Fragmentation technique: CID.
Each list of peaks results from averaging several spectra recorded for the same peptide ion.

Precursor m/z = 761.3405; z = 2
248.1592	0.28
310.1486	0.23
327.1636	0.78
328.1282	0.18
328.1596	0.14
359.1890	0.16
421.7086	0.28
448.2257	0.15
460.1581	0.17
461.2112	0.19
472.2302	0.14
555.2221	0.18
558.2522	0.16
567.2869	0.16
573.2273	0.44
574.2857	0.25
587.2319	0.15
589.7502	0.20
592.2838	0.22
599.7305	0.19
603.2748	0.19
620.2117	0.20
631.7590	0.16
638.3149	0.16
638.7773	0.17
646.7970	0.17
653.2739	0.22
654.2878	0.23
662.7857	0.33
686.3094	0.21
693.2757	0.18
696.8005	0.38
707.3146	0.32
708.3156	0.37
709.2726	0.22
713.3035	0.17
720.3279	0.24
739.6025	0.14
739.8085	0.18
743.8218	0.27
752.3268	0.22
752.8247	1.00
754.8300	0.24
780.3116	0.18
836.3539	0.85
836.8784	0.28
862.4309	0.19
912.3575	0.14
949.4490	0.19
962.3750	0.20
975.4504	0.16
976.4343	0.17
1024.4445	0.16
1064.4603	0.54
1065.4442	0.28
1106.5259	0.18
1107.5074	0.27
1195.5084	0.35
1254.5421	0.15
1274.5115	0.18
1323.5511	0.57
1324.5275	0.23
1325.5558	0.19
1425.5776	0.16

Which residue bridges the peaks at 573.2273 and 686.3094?
The residue matching the gap of 113.0821 is leucine or isoleucine (L/I), residue mass 113.0841.

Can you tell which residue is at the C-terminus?
The residue is lysine (K).

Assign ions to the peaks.
248.16 (y2); 592.28 (y5); 707.31 (y6); 836.35 (y7); 949.45 (y8); 1064.46 (y9); 1195.51 (y10); 1323.55 (y11); 327.16 (b3); 573.23 (b5); 686.31 (b6); 1274.51 (b11); 574.29 (y5-H2O); 589.75 (y10-NH3²⁺); 653.27 (y11-H2O²⁺); 555.22 (b5-H2O); 912.36 (b8-H2O); 752.33 (p-H2O²⁺); 752.82 (p-NH3²⁺); 460.16 (int(DQTD))

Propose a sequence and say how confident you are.
1. PTQMDLEDQTDTK - high, 99%

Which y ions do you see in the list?
y2, y5, y6, y7, y8, y9, y10 and y11.

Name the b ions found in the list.
b3, b5, b6 and b11.